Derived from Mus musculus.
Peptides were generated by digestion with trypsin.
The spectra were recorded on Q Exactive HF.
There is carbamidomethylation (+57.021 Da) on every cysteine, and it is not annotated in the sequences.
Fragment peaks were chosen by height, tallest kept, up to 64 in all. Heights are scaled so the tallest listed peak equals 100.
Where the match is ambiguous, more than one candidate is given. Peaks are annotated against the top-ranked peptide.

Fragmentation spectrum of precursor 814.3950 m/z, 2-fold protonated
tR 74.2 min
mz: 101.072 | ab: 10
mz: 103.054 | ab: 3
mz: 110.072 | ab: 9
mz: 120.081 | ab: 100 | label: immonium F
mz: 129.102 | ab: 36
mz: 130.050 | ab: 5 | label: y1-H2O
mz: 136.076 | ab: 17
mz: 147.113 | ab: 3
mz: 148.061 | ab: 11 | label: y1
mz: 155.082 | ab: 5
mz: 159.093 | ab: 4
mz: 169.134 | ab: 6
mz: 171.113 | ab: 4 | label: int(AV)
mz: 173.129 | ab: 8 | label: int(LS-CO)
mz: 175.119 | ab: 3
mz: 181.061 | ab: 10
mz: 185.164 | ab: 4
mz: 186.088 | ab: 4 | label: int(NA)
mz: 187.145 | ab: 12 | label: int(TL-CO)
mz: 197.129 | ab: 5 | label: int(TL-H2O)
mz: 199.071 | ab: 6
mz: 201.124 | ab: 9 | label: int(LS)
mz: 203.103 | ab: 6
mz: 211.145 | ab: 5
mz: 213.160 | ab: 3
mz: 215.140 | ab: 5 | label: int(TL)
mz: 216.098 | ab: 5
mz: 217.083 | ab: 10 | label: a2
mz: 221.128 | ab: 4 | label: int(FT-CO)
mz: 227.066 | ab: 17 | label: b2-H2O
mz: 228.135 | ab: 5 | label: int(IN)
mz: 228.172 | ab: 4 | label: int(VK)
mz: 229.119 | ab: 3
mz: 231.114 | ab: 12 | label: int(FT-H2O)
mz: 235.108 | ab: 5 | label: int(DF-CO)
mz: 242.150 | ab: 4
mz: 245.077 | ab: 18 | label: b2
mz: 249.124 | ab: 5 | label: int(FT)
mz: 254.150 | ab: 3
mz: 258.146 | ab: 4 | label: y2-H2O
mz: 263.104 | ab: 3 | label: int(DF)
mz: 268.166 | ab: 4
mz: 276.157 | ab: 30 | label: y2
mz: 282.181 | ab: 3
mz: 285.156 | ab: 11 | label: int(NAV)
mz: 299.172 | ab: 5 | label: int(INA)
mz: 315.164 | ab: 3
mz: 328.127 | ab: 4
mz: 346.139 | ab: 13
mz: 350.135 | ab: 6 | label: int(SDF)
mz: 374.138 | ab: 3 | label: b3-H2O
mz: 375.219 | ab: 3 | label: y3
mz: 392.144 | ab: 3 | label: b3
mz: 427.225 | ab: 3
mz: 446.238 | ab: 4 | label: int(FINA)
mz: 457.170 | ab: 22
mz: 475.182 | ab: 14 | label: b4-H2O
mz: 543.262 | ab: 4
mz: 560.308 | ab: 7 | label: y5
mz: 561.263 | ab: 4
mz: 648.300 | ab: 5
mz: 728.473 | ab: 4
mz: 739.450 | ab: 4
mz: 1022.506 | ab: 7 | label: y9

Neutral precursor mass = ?
Using (m/z − 1.00728) × 2, the mass is 1626.775 Da.

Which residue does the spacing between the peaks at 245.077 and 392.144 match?
Subtraction gives 147.067, which matches the residue mass of phenylalanine (F) (147.068).

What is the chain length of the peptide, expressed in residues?
14 amino acid residues.

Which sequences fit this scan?
1. EDFTLSDFINAVKE - secure, 99%

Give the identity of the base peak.
mz=120.081; ion=immonium F; description=the immonium ion of phenylalanine